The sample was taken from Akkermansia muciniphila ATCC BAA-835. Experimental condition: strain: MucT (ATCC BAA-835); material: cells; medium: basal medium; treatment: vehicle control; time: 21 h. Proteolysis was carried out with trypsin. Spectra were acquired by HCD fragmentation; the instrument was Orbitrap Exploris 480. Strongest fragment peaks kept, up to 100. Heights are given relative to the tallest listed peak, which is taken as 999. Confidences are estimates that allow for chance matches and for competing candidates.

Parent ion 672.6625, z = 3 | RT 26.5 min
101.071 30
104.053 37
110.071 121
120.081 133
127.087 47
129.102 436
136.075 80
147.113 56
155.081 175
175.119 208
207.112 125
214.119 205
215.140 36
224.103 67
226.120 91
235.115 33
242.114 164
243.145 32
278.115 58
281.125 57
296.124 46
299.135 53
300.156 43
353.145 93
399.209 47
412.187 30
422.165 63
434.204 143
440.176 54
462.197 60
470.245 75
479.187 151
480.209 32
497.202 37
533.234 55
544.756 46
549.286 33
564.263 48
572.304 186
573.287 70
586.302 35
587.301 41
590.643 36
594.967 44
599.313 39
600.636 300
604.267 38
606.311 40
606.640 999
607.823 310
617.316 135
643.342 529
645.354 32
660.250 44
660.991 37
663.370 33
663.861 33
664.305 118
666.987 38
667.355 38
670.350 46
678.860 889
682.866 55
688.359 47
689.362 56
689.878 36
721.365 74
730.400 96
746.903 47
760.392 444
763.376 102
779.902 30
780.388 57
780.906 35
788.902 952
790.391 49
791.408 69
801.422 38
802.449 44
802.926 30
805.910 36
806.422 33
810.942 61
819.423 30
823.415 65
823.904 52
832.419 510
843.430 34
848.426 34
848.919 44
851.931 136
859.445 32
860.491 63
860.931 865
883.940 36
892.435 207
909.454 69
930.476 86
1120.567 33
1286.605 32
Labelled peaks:
m/z 175.12: y(1) +R
m/z 399.21: y(3) +SH
m/z 470.25: y(4) +A
m/z 617.32: y(5) +F
m/z 730.40: y(6) +I
m/z 859.45: y(7) +E
m/z 930.48: y(8) +A
m/z 572.30: y(10)++ +GR
m/z 607.82: y(11)++ +A
m/z 643.34: y(12)++ +A
m/z 678.86: y(13)++ +A
m/z 760.39: y(14)++ +Y
m/z 788.90: y(15)++ +G
m/z 832.42: y(16)++ +S
m/z 860.93: y(17)++ +G
m/z 909.45: y(18)++ +P
m/z 606.64: y(18)+++
m/z 296.12: b(3) +[Gln->pyro-Glu]-QSP
m/z 353.15: b(4) +G
m/z 440.18: b(5) +S
m/z 497.20: b(6) +G
m/z 300.16: y(5)-H2O++
m/z 670.35: y(13)-NH3++
m/z 779.90: y(15)-H2O++
m/z 780.39: y(15)-NH3++
m/z 823.42: y(16)-H2O++
m/z 823.90: y(16)-NH3++
m/z 851.93: y(17)-H2O++
m/z 278.12: b(3)-H2O
m/z 422.17: b(5)-H2O
m/z 479.19: b(6)-H2O
m/z 666.99: precursor-NH3+++
m/z 127.09: int PG-CO
m/z 155.08: int PG
m/z 214.12: int AAA
m/z 224.10: int SPG-H2O
m/z 242.11: int SPG
m/z 299.14: int PGSG
m/z 462.20: int PGSGY
m/z 533.23: int PGSGYA
m/z 101.07: Imm-Q
m/z 110.07: Imm-H
m/z 120.08: Imm-F
m/z 136.08: Imm-Y
Candidates: {"[Gln->pyro-Glu]-QSPGSGYAAAGRAEIFASHR": "near certain, 99%"}
Modified residues: cyclisation to pyroglutamate on the N-terminus; Monoisotopic mass: 2014.9609 Da; Bonds covered: 16 of 19; Protein: Oxaloacetate decarboxylase gamma chain (Amuc_0202, B2UM97); Position in protein: 126-145; Taxon: Akkermansia muciniphila; Measured neutral mass: 2014.966 Da